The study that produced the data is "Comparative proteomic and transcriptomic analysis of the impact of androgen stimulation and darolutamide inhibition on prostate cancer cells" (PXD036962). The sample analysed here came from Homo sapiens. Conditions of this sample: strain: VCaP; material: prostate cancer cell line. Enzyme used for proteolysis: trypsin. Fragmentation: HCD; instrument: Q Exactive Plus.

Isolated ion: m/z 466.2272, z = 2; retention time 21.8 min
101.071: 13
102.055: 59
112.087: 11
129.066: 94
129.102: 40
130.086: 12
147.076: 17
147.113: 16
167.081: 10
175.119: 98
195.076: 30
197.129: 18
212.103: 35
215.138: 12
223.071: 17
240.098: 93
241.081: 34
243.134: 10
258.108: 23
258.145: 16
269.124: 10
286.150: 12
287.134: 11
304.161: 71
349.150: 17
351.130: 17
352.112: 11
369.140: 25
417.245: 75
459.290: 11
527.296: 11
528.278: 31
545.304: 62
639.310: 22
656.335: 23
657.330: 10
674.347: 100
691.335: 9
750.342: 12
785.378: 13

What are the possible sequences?
EQEQLER
Estimated confidence: 99%
Close rivals: nothing close

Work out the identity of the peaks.
175.119: y1, 304.161: y2, 417.245: y3, 545.304: y4, 674.347: y5, 258.108: b2, 286.150: y2-H2O, 287.134: y2-NH3, 527.296: y4-H2O, 528.278: y4-NH3, 656.335: y5-H2O, 785.378: y6-NH3, 240.098: b2-H2O, 241.081: b2-NH3, 369.140: b3-H2O, 102.055: a1, 215.138: LE-CO internal, 243.134: LE internal, 101.071: imm. Q, 112.087: imm. R-NH3

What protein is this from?
Protein enabled homolog (ENAH, Q8N8S7), residues 187 to 193 (not unique: other genes encoding it, 1).

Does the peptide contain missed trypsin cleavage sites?
Missed sites: 0.

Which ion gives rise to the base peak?
That's y5 at m/z 674.347, in other words the last 5 residues (EQLER), charge 1+.